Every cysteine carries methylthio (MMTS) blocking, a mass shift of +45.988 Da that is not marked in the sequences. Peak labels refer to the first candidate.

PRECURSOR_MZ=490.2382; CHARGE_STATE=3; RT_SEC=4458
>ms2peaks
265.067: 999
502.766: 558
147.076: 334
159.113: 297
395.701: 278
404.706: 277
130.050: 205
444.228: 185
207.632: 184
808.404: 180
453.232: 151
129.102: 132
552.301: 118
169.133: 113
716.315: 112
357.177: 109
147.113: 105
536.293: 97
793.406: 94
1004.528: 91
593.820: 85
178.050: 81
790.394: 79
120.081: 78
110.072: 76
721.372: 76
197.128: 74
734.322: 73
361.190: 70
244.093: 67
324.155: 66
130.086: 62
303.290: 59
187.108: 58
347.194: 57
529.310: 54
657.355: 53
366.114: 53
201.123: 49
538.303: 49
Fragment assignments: 265.067 y2, 366.114 y3, 536.293 b4, 721.372 b6, 361.190 b6(2+), 808.404 b7, 404.706 b7(2+), 453.232 b8(2+), 1004.528 b9, 502.766 b9(2+), 552.301 b10(2+), 790.394 b7-18, 395.701 b7-18(2+), 444.228 b8-18(2+), 593.820 b11-18(2+), 169.133 PV-28 internal, 197.128 PV internal, 201.123 VT internal, 110.072 immonium H
Putative peptide: RELHGQSPVVTPC, probability 0.99
Monoisotopic mass: 1467.6963 Da
Precursor mass error: -2.4 ppm
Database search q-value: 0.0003
Source protein: Cleavage and polyadenylation specificity factor subunit 6 (Cpsf6, Q6NVF9)
Protein positions: 147-159
Organism: Mus musculus
Observed mass: 1467.693 Da
Termini: one end was not made by the enzyme
Order not fixed by the main ion series: R1-H4, G5-Q6, P12-C13

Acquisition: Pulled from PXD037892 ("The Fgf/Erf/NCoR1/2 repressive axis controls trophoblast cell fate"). The sample was prepared from Mus musculus. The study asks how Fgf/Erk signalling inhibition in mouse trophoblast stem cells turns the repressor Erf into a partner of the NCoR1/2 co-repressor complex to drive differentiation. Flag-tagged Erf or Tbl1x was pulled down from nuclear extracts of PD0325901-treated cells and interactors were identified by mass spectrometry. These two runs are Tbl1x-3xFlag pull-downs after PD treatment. Anti-FLAG M2 co-immunoprecipitation from nuclear extracts of Tbl1x-3xFlag trophoblast stem cells; on-bead trypsin/LysC digestion; nano RSLC coupled to Orbitrap Fusion Lumos or Q Exactive HF. Cleaved with trypsin. The data were collected using HCD fragmentation.